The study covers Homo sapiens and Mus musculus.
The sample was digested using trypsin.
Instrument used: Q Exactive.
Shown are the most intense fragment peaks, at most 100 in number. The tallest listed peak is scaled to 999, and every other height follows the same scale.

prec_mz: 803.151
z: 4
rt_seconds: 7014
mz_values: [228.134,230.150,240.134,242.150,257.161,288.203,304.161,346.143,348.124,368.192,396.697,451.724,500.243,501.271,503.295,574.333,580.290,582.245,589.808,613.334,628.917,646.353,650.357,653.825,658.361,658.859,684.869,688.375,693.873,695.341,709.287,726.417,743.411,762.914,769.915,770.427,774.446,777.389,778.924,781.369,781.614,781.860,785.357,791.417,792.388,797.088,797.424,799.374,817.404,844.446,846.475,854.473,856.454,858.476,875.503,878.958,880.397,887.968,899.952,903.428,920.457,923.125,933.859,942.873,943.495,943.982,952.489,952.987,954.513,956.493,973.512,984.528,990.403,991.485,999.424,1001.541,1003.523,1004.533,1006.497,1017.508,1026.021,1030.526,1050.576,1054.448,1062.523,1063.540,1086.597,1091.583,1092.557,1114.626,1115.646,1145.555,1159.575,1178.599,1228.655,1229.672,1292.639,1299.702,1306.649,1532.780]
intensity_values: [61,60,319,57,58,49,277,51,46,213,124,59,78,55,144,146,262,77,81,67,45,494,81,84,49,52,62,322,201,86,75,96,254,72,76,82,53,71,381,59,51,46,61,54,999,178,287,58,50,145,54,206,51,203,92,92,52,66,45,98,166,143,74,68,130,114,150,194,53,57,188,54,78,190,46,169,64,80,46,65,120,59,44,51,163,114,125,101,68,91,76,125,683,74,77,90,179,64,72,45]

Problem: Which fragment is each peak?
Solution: {"304.161": "y2", "582.245": "y4", "695.341": "y5", "792.388": "y6", "396.697": "y6²⁺", "920.457": "y7", "991.485": "y8", "1062.523": "y9", "1159.575": "y10", "580.290": "y10²⁺", "1306.649": "y11", "653.825": "y11²⁺", "846.475": "b7", "693.873": "b12²⁺", "743.411": "b13²⁺", "778.924": "b14²⁺", "844.446": "b15²⁺", "887.968": "b16²⁺", "952.489": "b17²⁺", "1026.021": "b18²⁺", "903.428": "y7-NH3", "451.724": "y7-H2O²⁺", "240.134": "b2-H2O", "684.869": "b12-H2O²⁺", "769.915": "b14-H2O²⁺", "878.958": "b16-H2O²⁺", "943.982": "b17-NH3²⁺", "1017.508": "b18-NH3²⁺", "230.150": "a2", "228.134": "int(QV)", "242.150": "int(IQ)", "348.124": "int(MSE)", "368.192": "int(PAAQ)", "952.987": "b17²⁺ isotope"}

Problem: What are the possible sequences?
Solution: EKPLIQHPIDSQVAMSEFPAAQPLYDER
Assignment confidence: 0.99